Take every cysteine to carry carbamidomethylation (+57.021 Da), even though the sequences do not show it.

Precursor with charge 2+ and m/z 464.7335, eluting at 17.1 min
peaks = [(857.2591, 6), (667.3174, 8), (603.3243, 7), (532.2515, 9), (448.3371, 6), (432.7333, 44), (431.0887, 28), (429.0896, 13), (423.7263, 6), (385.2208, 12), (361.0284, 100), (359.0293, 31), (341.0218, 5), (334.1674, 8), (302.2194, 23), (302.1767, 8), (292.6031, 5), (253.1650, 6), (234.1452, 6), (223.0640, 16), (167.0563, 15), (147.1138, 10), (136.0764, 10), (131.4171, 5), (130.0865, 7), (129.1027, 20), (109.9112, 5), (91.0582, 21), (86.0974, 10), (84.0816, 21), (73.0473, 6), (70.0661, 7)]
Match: IRDM[+15.9949]YSK, 90%
Chemical formula: C39H65N11O13S
Monoisotopic mass: 927.4484 Da
Mass error: +4.4 ppm
Observed mass: 927.452 Da
Peak assignments:
mz,ion
84.0816,immonium K-NH3
86.0974,immonium L/I
129.1027,y1-H2O
130.0865,y1-NH3
136.0764,immonium Y
147.1138,y1
234.1452,y2
253.1650,b2-NH3
385.2208,b3
432.7333,precursor-CH4SO^2+
532.2515,b4

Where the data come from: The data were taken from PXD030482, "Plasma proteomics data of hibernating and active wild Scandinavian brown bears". The sample was sourced from Ursus arctos arctos. Sample details: material: blood plasma (EDTA); extract: 50K MWCO filter permeate. Protein digestion was performed with trypsin. MS/MS on Q Exactive HF, fragmentation by HCD.